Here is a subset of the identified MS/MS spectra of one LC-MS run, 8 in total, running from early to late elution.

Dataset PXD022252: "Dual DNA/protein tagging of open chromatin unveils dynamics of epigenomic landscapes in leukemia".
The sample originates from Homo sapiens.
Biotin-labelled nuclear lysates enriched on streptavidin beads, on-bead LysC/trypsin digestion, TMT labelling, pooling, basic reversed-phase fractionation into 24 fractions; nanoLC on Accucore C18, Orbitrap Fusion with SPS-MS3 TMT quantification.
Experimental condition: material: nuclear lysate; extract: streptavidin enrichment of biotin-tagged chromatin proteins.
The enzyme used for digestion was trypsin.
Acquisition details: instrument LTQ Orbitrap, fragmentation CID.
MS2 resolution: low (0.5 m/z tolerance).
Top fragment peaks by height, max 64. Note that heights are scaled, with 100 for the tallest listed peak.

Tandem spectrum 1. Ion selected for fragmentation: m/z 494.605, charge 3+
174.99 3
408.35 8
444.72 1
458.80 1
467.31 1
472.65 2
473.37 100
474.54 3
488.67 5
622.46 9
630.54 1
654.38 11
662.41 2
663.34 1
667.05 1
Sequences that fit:
  (+229.16)-K(+229.16)LDEM(+15.99)TDR, 90%
Peak identities: y1 +R (174.99) | b3++ +(+229.16)-K(+229.16)LD (408.35) | b7++ (654.38) | precursor-H2O+++ (488.67)

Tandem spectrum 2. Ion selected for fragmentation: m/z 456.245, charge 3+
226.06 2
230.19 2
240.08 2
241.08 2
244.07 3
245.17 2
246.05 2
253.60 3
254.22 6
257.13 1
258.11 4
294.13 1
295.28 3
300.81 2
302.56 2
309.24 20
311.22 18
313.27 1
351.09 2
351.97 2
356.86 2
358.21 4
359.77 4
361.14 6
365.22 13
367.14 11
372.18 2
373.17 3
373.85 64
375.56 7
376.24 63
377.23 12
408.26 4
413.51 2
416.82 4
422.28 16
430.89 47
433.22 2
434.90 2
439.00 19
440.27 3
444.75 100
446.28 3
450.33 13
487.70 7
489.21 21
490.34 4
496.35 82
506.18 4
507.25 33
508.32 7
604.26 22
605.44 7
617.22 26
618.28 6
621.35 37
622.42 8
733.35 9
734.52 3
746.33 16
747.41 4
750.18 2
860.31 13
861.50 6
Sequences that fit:
  (+229.16)-MQQENMK(+229.16), 90%
  (+229.16)-M(+15.99)EDEQLK(+229.16), 10%
Peak identities, taking the likeliest candidate: y1 +K(+229.16) (376.24) | y2 +M (507.25) | y3 +N (621.35) | y3++ (311.22) | y4++ +E (375.56) | b1 +(+229.16)-M (361.14) | b2 +Q (489.21) | b3 +Q (617.22) | b3++ (309.24) | b4 +E (746.33) | b4++ (373.85) | b5 +N (860.31) | b5++ (430.89) | b6++ +M (496.35) | y1-H2O (358.21) | y3-NH3 (604.26) | y4-NH3 (733.35) | y4-NH3++ or y4-H2O++ (367.14) | precursor-H2O+++ (450.33) | y1 13C (377.23) | y2 13C (508.32) | y3-NH3 13C (605.44) | b3 13C (618.28) | y3 13C (622.42) | y4-NH3 13C (734.52) | b4 13C (747.41) | b5 13C (861.50)

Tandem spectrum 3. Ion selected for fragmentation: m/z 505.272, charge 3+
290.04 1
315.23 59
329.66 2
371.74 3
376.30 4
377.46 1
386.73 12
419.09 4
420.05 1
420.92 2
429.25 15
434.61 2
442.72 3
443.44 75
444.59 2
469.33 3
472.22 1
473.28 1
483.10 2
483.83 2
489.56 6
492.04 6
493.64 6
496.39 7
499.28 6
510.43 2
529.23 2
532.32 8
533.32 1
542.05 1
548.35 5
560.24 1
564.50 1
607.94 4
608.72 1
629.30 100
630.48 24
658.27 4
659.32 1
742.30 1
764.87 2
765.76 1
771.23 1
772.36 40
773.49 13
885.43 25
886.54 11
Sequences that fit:
  (+229.16)-ELGENLPIEDR, 99%
Peak identities: y3 +EDR (419.09) | y4 +I (532.32) | y5 +P (629.30) | y5++ (315.23) | y6++ +L (371.74) | b4 (658.27) | b5 +N (772.36) | b5++ (386.73) | b6 +L (885.43) | b6++ (443.44) | b8++ +PI (548.35) | precursor-H2O+++ (499.28) | y3 13C (420.05) | y4 13C (533.32) | y5 13C (630.48) | b4 13C (659.32) | b5 13C (773.49) | b6 13C (886.54)

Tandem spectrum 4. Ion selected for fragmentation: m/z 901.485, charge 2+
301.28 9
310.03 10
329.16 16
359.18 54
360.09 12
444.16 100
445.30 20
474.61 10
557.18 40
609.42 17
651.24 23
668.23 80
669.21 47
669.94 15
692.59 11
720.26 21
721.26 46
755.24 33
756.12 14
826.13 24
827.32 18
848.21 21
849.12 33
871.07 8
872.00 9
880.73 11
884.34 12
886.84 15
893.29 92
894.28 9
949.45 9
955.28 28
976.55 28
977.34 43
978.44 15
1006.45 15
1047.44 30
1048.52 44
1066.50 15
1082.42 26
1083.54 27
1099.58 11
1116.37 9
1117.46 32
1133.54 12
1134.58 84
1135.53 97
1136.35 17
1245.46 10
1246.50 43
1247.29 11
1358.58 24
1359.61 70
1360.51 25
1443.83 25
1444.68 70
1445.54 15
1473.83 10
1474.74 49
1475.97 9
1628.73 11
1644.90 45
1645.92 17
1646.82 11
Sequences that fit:
  (+229.16)-VDLYQQASPPDALR, 99%
Peak identities: y3 +ALR (359.18) | y6 +PPD (668.23) | y7 +S (755.24) | y8 +A (826.13) | y10 +QQ (1082.42) | y11 +Y (1245.46) | y12 +L (1358.58) | y13 +D (1473.83) | b1 +(+229.16)-V (329.16) | b2 +D (444.16) | b3 +L (557.18) | b4 +Y (720.26) | b5 +Q (848.21) | b6 +Q (976.55) | b7 +A (1047.44) | b8 +S (1134.58) | b11 +PPD (1443.83) | y6-NH3 (651.24) | b8-H2O (1116.37) | b8-NH3 (1117.46) | a1 (301.28) | precursor-NH3++ (893.29) | y3 13C (360.09) | b2 13C (445.30) | y7 13C (756.12)

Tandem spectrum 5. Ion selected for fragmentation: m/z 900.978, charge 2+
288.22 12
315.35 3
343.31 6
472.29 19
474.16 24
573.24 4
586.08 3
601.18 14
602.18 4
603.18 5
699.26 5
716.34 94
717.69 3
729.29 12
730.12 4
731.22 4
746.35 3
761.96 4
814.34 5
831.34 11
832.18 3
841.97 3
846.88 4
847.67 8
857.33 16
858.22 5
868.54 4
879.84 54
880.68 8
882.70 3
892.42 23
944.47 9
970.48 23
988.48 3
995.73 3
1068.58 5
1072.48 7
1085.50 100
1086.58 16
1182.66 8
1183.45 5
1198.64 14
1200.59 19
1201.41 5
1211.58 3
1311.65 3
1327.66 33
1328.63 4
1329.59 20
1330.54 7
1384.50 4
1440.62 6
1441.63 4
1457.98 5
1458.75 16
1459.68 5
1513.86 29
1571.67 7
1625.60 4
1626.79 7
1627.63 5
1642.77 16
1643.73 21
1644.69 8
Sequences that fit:
  (+229.16)-LEEQQLDIEGELR, 99%
Peak identities: y2 +LR (288.22) | y4 +GE (474.16) | y5 +E (603.18) | y6 +I (716.34) | y7 +D (831.34) | y8 +L (944.47) | y9 +Q (1072.48) | y10 +Q (1200.59) | y11 +E (1329.59) | y12 +E (1458.75) | b1 +(+229.16)-L (343.31) | b2 +E (472.29) | b4 +EQ (729.29) | b5 +Q (857.33) | b6 +L (970.48) | b7 +D (1085.50) | b8 +I (1198.64) | b9 +E (1327.66) | b11 +GE (1513.86) | b12 +L (1626.79) | y6-NH3 (699.26) | y7-NH3 (814.34) | y10-H2O (1182.66) | y11-H2O (1311.65) | y12-H2O (1440.62) | b7-NH3 (1068.58) | a1 (315.35) | a3 (573.24) | b3 or y10++ (601.18) | b4 13C (730.12) | y7 13C (832.18) | b5 13C (858.22) | b7 13C (1086.58) | y10 13C (1201.41) | b9 13C (1328.63) | y11 13C (1330.54) | y12 13C (1459.68) | b12 13C (1627.63)

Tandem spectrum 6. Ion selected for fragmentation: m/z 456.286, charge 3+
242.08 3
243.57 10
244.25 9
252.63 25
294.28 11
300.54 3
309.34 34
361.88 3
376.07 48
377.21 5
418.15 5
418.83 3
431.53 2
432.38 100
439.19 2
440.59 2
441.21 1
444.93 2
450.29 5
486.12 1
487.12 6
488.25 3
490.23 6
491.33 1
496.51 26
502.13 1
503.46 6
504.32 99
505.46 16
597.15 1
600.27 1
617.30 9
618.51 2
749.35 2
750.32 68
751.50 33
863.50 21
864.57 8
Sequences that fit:
  (+229.16)-LFPYIQK(+229.16), 98%
Peak identities: y1 +K(+229.16) (376.07) | y2 +Q (504.32) | y2++ (252.63) | y3 +I (617.30) | y3++ (309.34) | b2 +(+229.16)-LF (490.23) | b3++ +P (294.28) | b4 +Y (750.32) | b5 +I (863.50) | b5++ (432.38) | b6++ +Q (496.51) | precursor-H2O+++ (450.29) | y1 13C (377.21) | b2 13C (491.33) | y2 13C (505.46) | b4 13C (751.50) | b5 13C (864.57)

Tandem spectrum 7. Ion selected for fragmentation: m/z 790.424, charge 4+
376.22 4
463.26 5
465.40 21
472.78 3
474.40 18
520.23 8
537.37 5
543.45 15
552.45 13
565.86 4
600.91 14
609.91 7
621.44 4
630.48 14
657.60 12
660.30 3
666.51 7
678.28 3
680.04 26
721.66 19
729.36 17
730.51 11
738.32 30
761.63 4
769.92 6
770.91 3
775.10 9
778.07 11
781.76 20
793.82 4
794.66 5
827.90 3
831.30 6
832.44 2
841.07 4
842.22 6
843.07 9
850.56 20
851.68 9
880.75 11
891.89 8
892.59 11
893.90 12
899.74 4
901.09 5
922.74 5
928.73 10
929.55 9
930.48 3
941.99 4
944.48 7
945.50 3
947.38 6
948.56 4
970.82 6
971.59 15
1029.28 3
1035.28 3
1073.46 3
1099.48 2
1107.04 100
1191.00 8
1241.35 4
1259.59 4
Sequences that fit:
  (+229.16)-EETEIIEGEVVEIQIDRPATGTGSK(+229.16), 99%
Peak identities: y1 +K(+229.16) (376.22) | y2 +S (463.26) | y3 +G (520.23) | y4 +T (621.44) | y5 +G (678.28) | y8++ +PAT (474.40) | y9++ +R (552.45) | y11++ +ID (666.51) | y15++ (901.09) | b5 (831.30) | b6 +I (944.48) | b7 +E (1073.46) | b9 +GE (1259.59) | b9++ (630.48) | b10++ +V (680.04) | b11++ +V (729.36) | b17++ (1107.04) | b19++ +PA (1191.00) | b20++ +T (1241.35) | y5-H2O (660.30) | y13-H2O++ (778.07) | y7 or b13++ (850.56) | b6 13C (945.50)

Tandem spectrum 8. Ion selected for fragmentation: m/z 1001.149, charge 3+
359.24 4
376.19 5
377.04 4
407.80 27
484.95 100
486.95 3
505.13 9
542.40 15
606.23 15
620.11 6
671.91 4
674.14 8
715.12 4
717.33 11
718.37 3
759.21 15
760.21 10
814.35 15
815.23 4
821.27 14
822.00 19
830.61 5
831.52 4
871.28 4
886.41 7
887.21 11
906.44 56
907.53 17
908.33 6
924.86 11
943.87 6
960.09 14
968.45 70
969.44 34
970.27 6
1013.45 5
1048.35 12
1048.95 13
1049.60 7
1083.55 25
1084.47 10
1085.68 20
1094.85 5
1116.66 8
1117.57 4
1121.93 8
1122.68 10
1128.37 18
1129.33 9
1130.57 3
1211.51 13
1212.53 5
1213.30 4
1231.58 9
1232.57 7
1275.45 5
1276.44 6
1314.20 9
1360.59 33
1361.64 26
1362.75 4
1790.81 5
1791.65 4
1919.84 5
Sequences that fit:
  (+229.16)-SAELEFPLDEPDSMGADPGPPDEK(+229.16), 99%
Peak identities: y1 +K(+229.16) (376.19) | y2 +E (505.13) | y4 +PD (717.33) | y5 +P (814.35) | y5++ (407.80) | y6 +G (871.28) | y7 +P (968.45) | y7++ (484.95) | y8 +D (1083.55) | y8++ (542.40) | y10 +GA (1211.51) | y10++ (606.23) | y11++ +M (671.91) | y14++ +PDS (821.27) | y16++ +DE (943.87) | y18++ +PL (1048.95) | y19++ +F (1121.93) | b5 (759.21) | b6 +F (906.44) | b8 +PL (1116.66) | b9 +D (1231.58) | b10 +E (1360.59) | b13++ +PDS (830.61) | b14 +M (1790.81) | b15++ +G (924.86) | b16++ +A (960.09) | b19-H2O++ (1085.68) | y4 13C (718.37) | b5 13C (760.21) | y5 13C (815.23) | b6 13C (907.53) | y7 13C (969.44) | y8 13C (1084.47) | b8 13C (1117.57) | y10 13C (1212.53) | b9 13C (1232.57) | b10 13C (1361.64) | b14 13C (1791.65)